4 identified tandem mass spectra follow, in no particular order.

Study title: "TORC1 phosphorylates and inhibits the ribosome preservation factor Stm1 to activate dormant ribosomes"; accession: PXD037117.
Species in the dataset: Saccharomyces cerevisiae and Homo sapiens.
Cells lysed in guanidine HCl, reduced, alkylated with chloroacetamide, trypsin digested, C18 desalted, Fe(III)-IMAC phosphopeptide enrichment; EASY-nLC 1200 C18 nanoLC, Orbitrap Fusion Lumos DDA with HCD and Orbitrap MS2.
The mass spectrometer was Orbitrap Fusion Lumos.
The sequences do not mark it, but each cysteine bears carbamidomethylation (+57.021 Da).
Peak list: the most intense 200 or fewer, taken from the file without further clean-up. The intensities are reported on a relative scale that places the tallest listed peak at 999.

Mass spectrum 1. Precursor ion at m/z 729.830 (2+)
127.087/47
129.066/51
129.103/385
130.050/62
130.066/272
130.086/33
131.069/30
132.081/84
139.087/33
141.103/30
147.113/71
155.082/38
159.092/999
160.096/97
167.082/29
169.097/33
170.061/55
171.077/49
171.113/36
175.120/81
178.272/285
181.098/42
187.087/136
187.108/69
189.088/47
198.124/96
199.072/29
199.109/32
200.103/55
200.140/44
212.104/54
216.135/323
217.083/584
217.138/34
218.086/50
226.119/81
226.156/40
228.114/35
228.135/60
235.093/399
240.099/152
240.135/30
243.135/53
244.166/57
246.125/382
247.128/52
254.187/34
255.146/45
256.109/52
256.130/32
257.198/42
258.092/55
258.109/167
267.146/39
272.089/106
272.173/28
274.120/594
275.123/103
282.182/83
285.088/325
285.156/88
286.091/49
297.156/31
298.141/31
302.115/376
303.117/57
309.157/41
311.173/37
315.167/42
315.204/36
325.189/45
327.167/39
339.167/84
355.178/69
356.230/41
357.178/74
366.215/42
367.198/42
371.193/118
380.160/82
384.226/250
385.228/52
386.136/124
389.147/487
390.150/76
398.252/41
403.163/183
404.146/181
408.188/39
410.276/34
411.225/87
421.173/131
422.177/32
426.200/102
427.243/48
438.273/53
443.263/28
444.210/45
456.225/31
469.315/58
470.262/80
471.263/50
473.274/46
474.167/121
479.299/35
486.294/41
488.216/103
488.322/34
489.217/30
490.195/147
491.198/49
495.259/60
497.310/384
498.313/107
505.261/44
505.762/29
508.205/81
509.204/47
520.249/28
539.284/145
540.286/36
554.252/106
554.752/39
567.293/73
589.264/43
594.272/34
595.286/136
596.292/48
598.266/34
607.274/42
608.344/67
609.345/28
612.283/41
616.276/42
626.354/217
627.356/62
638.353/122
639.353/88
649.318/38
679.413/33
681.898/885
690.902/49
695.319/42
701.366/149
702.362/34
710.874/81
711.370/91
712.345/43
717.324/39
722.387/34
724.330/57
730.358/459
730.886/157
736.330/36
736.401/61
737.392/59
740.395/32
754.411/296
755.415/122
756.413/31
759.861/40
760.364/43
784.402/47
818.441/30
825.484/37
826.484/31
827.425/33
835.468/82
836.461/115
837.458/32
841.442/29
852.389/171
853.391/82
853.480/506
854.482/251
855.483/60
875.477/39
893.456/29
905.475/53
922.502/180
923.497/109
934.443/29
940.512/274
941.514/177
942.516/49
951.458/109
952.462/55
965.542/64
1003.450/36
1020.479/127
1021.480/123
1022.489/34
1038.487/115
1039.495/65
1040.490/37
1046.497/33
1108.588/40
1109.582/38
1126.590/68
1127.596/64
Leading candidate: SKS[Phospho]VIEQVSWDT, probability 0.95; S[Phospho]KSVIEQVSWDT, probability 0.05
The fragments leave the site open.
Share of listed intensity explained: 45% | Cleavages seen: 7 of 11 | Precursor neutral mass: 1457.645 Da | Order not fixed by the main ion series: S1-K2, S3-I5, D11-T12
Peak labels under the best match:
159.092,imm. W
160.096,imm. W isotope
198.124,b2-H2O
199.109,b2-NH3
216.135,b2
217.083,y2-H2O
217.138,b2 isotope
218.086,y2-H2O isotope
235.093,y2
285.156,b3-H3PO4
297.156,internal-QVS-H2O
315.167,internal-QVS
339.167,internal-EQV-H2O
357.178,internal-EQV
371.193,internal-IEQ
380.160,internal-S[Phospho]VI
384.226,b4-H3PO4
385.228,b4-H3PO4 isotope
389.147,internal-SWD
390.150,internal-SWD isotope
403.163,y3-H2O
421.173,y3
422.177,y3 isotope
427.243,b8-H3PO4(2+)
444.210,internal-EQVS
470.262,internal-VIEQ
471.263,internal-VIEQ isotope
488.216,internal-VSWD
489.217,internal-VSWD isotope
490.195,y4-H2O
491.198,y4-H2O isotope
497.310,b5-H3PO4
498.313,b5-H3PO4 isotope
508.205,y4
509.204,internal-S[Phospho]VIE
567.293,a5
589.264,y5-H2O
595.286,b5
596.292,b5 isotope
607.274,y5
626.354,b6-H3PO4
627.356,b6-H3PO4 isotope
717.324,y6-H2O
724.330,b6
754.411,b7-H3PO4
755.415,b7-H3PO4 isotope
756.413,b7-H3PO4 2nd isotope
852.389,b7
853.391,b7 isotope
853.480,b8-H3PO4
854.482,b8-H3PO4 isotope
855.483,b8-H3PO4 2nd isotope
940.512,b9-H3PO4
941.514,b9-H3PO4 isotope
942.516,b9-H3PO4 2nd isotope
951.458,b8
952.462,b8 isotope
1020.479,b9-H2O
1021.480,b9-H2O isotope
1022.489,b9-H2O 2nd isotope
1038.487,b9
1039.495,b9 isotope
1040.490,b9 2nd isotope
1126.590,b10-H3PO4
1127.596,b10-H3PO4 isotope

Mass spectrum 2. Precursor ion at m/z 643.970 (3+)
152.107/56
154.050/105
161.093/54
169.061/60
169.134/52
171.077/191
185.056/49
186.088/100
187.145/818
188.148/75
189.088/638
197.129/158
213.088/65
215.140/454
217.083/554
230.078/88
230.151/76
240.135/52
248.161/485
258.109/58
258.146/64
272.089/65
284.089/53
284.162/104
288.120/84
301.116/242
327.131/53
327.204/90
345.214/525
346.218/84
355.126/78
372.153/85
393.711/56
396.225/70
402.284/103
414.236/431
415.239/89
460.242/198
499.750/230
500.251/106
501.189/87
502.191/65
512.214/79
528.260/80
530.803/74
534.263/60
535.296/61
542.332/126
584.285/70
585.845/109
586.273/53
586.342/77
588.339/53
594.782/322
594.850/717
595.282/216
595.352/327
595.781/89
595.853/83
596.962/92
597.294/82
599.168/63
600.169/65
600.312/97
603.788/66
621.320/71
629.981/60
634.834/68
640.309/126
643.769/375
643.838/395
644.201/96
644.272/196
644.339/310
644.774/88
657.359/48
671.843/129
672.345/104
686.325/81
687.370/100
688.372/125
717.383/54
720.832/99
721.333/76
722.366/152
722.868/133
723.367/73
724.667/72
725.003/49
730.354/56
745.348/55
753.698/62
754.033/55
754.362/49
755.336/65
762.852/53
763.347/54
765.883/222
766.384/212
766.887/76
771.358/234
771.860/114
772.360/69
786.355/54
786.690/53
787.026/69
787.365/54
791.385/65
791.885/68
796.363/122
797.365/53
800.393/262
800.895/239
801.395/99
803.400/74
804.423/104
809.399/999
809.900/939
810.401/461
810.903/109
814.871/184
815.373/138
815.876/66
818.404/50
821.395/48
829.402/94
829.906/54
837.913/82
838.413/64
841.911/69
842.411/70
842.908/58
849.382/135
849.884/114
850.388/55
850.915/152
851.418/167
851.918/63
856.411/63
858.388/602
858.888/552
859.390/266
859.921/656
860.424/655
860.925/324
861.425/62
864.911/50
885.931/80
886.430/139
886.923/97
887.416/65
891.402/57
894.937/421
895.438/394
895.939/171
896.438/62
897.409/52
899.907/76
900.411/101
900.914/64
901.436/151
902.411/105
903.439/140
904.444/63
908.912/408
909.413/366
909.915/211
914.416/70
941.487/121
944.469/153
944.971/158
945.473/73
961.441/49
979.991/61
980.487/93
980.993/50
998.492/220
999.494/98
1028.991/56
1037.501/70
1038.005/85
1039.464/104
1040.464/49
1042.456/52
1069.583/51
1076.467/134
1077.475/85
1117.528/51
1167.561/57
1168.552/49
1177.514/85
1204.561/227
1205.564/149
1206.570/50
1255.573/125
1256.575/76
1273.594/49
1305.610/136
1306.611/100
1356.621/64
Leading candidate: ITSSTTGDKHFDKS[Phospho]PTK, probability 0.98
Share of listed intensity explained: 50% | Cleavages seen: 13 of 16 | Precursor neutral mass: 1928.888 Da | Order not fixed by the main ion series: T6-D8, T16-K17
Peak labels:
161.093,internal-TS-CO
171.077,internal-TS-H2O
187.145,a2
188.148,a2 isotope
189.088,internal-TS
197.129,b2-H2O
215.140,b2
230.151,y2-H2O
248.161,y2
284.162,b3-H2O
327.204,y3-H2O
345.214,y3
346.218,y3 isotope
414.236,y4-H3PO4
415.239,y4-H3PO4 isotope
512.214,y4
528.260,internal-DKHF
535.296,y9-H3PO4(2+)
542.332,y5-H3PO4
584.285,y9(2+)
621.320,y11-H3PO4(2+)
640.309,y5
657.359,y6-H3PO4
671.843,y12-H3PO4(2+)
672.345,y12-H3PO4(2+) isotope
720.832,y12(2+)
721.333,y12(2+) isotope
722.366,y13-H3PO4(2+)
722.868,y13-H3PO4(2+) isotope
723.367,y13-H3PO4(2+) 2nd isotope
755.336,y6
765.883,y14-H3PO4(2+)
766.384,y14-H3PO4(2+) isotope
766.887,y14-H3PO4(2+) 2nd isotope
771.358,y13(2+)
771.860,y13(2+) isotope
772.360,y13(2+) 2nd isotope
804.423,y7-H3PO4
809.399,y15-H3PO4(2+)
809.900,y15-H3PO4(2+) isotope
810.401,y15-H3PO4(2+) 2nd isotope
810.903,y15-H3PO4(2+) 3rd isotope
814.871,y14(2+)
815.373,y14(2+) isotope
815.876,y14(2+) 2nd isotope
849.382,y15-H2O(2+)
849.884,y15-H2O(2+) isotope
850.388,y15-H2O(2+) 2nd isotope
858.388,y15(2+)
858.888,y15(2+) isotope
859.390,y15(2+) 2nd isotope
859.921,y16-H3PO4(2+)
860.424,y16-H3PO4(2+) isotope
860.925,y16-H3PO4(2+) 2nd isotope
861.425,y16-H3PO4(2+) 3rd isotope
899.907,y16-H2O(2+)
900.411,y16-H2O(2+) isotope
900.914,y16-H2O(2+) 2nd isotope
902.411,y7
908.912,y16(2+)
909.413,y16(2+) isotope
909.915,y16(2+) 2nd isotope
941.487,y8-H3PO4
1039.464,y8
1040.464,y8 isotope
1069.583,y9-H3PO4
1167.561,y9
1168.552,y9 isotope

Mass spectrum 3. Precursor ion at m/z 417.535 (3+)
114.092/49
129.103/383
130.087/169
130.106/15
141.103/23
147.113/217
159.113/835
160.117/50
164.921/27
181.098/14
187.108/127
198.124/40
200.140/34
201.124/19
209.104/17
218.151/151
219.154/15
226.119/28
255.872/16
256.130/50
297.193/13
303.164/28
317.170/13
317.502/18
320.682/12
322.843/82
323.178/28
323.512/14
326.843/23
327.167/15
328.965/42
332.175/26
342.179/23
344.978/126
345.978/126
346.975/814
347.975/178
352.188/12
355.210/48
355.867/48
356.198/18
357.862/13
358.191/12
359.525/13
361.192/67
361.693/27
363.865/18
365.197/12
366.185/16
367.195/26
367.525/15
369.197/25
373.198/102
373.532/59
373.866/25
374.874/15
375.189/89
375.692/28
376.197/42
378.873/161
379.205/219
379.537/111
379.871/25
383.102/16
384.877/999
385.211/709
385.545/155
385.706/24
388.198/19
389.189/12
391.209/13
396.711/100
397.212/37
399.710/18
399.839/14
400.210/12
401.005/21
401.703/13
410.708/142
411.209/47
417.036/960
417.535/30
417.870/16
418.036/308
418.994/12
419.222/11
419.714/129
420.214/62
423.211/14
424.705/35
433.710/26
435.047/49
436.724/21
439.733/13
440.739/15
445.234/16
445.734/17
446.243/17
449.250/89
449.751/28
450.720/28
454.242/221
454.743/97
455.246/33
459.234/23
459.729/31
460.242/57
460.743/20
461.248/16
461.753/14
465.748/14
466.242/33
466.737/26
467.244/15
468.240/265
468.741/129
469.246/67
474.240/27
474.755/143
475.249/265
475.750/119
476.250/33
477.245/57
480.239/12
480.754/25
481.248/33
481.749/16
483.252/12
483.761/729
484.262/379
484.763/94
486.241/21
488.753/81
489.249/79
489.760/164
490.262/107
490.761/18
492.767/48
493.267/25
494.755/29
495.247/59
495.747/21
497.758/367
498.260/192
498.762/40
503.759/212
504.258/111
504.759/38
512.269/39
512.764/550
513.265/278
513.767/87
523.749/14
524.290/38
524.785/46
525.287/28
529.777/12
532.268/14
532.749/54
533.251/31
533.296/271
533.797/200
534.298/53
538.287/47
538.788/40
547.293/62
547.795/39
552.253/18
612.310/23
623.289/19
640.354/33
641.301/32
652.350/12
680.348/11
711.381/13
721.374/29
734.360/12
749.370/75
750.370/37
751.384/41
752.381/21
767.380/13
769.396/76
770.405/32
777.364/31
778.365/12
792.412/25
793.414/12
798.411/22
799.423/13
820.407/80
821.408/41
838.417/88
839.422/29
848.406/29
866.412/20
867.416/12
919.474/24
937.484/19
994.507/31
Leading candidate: SVS[Phospho]KEREHAK, probability 0.99
Share of listed intensity explained: 43% | Cleavages seen: 7 of 9 | Precursor neutral mass: 1249.583 Da | Order not fixed by the main ion series: S1-V2, R6-E7
Peak labels:
129.103,y1-H2O
130.087,y1-NH3
130.106,y1-H2O isotope
147.113,y1
159.113,a2
160.117,a2 isotope
187.108,b2
200.140,y2-H2O
201.124,y2-NH3
209.104,internal-HA
218.151,y2
219.154,y2 isotope
256.130,b3-H3PO4
320.682,y5(2+)
355.210,y3
384.877,prec-H3PO4(3+)
385.211,prec-H3PO4(3+) isotope
385.545,prec-H3PO4(3+) 2nd isotope
399.710,b7-H3PO4(2+)
400.210,b7-H3PO4(2+) isotope
417.535,prec(3+)
417.870,prec(3+) isotope
423.211,internal-REH
440.739,y7-NH3(2+)
449.250,y7(2+)
449.751,y7(2+) isotope
466.242,y4-H2O
467.244,y4-H2O isotope
468.240,b8-H3PO4(2+)
468.741,b8-H3PO4(2+) isotope
469.246,b8-H3PO4(2+) 2nd isotope
483.761,y8-H3PO4(2+)
484.262,y8-H3PO4(2+) isotope
484.763,y8-H3PO4(2+) 2nd isotope
503.759,b9-H3PO4(2+)
504.258,b9-H3PO4(2+) isotope
504.759,b9-H3PO4(2+) 2nd isotope
523.749,y8-H2O(2+)
532.749,y8(2+)
533.251,y8(2+) isotope
533.296,y9-H3PO4(2+)
533.797,y9-H3PO4(2+) isotope
534.298,y9-H3PO4(2+) 2nd isotope
552.253,internal-EREH
640.354,y5
751.384,y6-H2O
752.381,y6-H2O isotope
769.396,y6
770.405,y6 isotope
798.411,b7-H3PO4
799.423,b7-H3PO4 isotope

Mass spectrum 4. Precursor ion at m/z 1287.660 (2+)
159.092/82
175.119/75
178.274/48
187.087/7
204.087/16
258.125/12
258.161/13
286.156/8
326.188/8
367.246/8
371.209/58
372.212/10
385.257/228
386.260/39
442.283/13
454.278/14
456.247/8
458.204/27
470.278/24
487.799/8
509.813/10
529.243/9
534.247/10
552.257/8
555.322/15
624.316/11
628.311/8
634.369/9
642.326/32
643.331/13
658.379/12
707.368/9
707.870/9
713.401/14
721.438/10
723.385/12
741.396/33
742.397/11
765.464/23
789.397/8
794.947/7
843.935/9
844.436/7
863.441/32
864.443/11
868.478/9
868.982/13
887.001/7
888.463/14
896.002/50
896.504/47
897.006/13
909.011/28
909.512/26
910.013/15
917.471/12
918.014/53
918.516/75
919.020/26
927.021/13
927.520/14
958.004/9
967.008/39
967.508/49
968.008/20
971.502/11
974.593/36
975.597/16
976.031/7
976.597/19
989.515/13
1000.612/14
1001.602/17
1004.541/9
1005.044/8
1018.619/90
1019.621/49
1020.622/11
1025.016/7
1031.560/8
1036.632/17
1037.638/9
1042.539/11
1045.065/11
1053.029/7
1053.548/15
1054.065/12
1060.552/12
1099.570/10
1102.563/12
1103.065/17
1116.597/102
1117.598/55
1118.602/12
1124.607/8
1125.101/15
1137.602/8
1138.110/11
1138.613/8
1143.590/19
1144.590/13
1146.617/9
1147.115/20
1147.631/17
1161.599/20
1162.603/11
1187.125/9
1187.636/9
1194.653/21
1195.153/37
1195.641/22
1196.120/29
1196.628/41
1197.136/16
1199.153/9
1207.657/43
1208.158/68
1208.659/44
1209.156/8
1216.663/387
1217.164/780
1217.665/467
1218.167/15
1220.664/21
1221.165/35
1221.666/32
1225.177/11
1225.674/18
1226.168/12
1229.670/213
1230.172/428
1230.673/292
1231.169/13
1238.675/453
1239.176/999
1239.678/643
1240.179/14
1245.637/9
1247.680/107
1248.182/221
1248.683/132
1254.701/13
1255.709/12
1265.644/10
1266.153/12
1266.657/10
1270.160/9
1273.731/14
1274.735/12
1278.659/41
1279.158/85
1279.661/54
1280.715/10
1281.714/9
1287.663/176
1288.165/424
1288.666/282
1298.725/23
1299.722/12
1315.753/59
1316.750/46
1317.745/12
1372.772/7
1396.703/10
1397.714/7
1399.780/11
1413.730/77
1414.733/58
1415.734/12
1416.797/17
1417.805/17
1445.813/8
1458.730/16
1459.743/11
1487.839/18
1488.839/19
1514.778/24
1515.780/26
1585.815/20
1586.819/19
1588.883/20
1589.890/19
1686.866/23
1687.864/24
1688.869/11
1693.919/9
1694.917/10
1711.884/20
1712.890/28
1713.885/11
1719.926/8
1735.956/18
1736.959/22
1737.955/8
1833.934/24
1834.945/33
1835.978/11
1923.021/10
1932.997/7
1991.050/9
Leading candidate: LAWVGDVFTATPAEPRPLTS[Phospho]PLR, probability 0.98
Share of listed intensity explained: 56% | Cleavages seen: 14 of 22 | Precursor neutral mass: 2573.305 Da | Order not fixed by the main ion series: L1-W3, G5-D6, P12-A13, P15-R16, P17-T19, P21-L22
Peak labels:
159.092,imm. W
175.119,y1
367.246,y3-H2O
371.209,b3
372.212,b3 isotope
385.257,y3
386.260,y3 isotope
442.283,a4
454.278,y4-H3PO4
458.204,internal-WVGD
470.278,b4
534.247,y4-H2O
552.257,y4
555.322,y5-H3PO4
624.316,b6-H2O
642.326,b6
643.331,b6 isotope
658.379,y12-H3PO4(2+)
707.368,y12(2+)
707.870,y12(2+) isotope
713.401,a7
723.385,b7-H2O
741.396,b7
742.397,b7 isotope
765.464,y7-H3PO4
794.947,y15-H3PO4(2+)
843.935,y15(2+)
844.436,y15(2+) isotope
863.441,y7
864.443,y7 isotope
868.478,y16-H3PO4(2+)
868.982,y16-H3PO4(2+) isotope
888.463,b8
917.471,y16(2+)
918.014,y17-H3PO4(2+)
918.516,y17-H3PO4(2+) isotope
919.020,y17-H3PO4(2+) 2nd isotope
958.004,y17-H2O(2+)
967.008,y17(2+)
967.508,y17(2+) isotope
968.008,y17(2+) 2nd isotope
971.502,b9-H2O
989.515,b9
1018.619,y9-H3PO4
1019.621,y9-H3PO4 isotope
1020.622,y9-H3PO4 2nd isotope
1042.539,b10-H2O
1053.029,y19(2+)
1053.548,y19(2+) isotope
1054.065,y19(2+) 2nd isotope
1060.552,b10
1099.570,y9-NH3
1102.563,y20(2+)
1103.065,y20(2+) isotope
1116.597,y9
1117.598,y9 isotope
1118.602,y9 2nd isotope
1143.590,b11-H2O
1144.590,b11-H2O isotope
1146.617,y21-H3PO4(2+)
1147.115,y21-H3PO4(2+) isotope
1147.631,y21-H3PO4(2+) 2nd isotope
1161.599,b11
1162.603,b11 isotope
1238.675,prec-H3PO4(2+)
1239.176,prec-H3PO4(2+) isotope
1239.678,prec-H3PO4(2+) 2nd isotope
1240.179,prec-H3PO4(2+) 3rd isotope
1245.637,y10
1278.659,prec-H2O(2+)
1279.158,prec-NH3(2+)
1279.661,prec-NH3(2+) isotope
1287.663,prec(2+)
1288.165,prec(2+) isotope
1288.666,prec(2+) 2nd isotope
1315.753,y12-H3PO4
1316.750,y12-H3PO4 isotope
1317.745,y12-H3PO4 2nd isotope
1396.703,y12-NH3
1397.714,y12-NH3 isotope
1413.730,y12
1414.733,y12 isotope
1415.734,y12 2nd isotope
1416.797,y13-H3PO4
1417.805,y13-H3PO4 isotope
1458.730,b14
1459.743,b14 isotope
1487.839,y14-H3PO4
1488.839,y14-H3PO4 isotope
1514.778,y13
1515.780,y13 isotope
1585.815,y14
1586.819,y14 isotope
1588.883,y15-H3PO4
1589.890,y15-H3PO4 isotope
1686.866,y15
1687.864,y15 isotope
1688.869,y15 2nd isotope
1711.884,b16
1712.890,b16 isotope
1713.885,b16 2nd isotope
1735.956,y16-H3PO4
1736.959,y16-H3PO4 isotope
1737.955,y16-H3PO4 2nd isotope
1833.934,y16
1834.945,y16 isotope
1835.978,y16 2nd isotope
1932.997,y17